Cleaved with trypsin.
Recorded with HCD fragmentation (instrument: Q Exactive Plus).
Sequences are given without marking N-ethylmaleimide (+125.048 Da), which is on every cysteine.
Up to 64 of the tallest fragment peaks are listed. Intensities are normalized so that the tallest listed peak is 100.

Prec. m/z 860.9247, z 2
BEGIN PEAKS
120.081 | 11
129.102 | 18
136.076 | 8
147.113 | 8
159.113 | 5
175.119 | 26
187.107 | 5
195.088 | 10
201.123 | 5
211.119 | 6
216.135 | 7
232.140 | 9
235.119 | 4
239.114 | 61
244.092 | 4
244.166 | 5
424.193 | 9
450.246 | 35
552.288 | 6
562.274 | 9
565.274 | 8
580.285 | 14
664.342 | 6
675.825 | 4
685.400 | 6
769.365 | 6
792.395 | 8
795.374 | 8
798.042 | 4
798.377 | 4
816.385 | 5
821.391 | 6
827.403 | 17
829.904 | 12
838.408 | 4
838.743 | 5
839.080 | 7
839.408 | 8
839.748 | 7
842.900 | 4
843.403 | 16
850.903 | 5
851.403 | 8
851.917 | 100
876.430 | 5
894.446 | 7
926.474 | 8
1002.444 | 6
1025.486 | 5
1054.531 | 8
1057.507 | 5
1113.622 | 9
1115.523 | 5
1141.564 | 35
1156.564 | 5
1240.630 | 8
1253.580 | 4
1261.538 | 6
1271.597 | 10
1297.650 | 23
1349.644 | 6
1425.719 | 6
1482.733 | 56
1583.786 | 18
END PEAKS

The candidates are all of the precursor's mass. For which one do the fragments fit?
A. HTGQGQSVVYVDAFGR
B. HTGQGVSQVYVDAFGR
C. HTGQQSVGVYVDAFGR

Chosen: B (HTGQGVSQVYVDAFGR). Matched ions (b and y): 20 for A, 22 for B and 19 for C.

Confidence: almost certain
Fragment assignments: {"175.12": "y1", "232.14": "y2", "450.25": "y4", "565.27": "y5", "664.34": "y6", "827.40": "y7", "926.47": "y8", "1054.53": "y9", "1141.56": "y10", "1240.63": "y11", "1297.65": "y12", "1425.72": "y13", "1482.73": "y14", "1583.79": "y15", "792.40": "y15^2+", "239.11": "b2", "424.19": "b4", "580.29": "b6", "795.37": "b8", "894.45": "b9", "1057.51": "b10", "1271.60": "b12", "562.27": "b6-H2O", "876.43": "b9-H2O", "1253.58": "b12-H2O", "211.12": "a2", "552.29": "a6", "851.92": "precursor-H2O^2+", "159.11": "int(VS-CO)", "187.11": "int(VS)", "120.08": "immonium F", "136.08": "immonium Y"}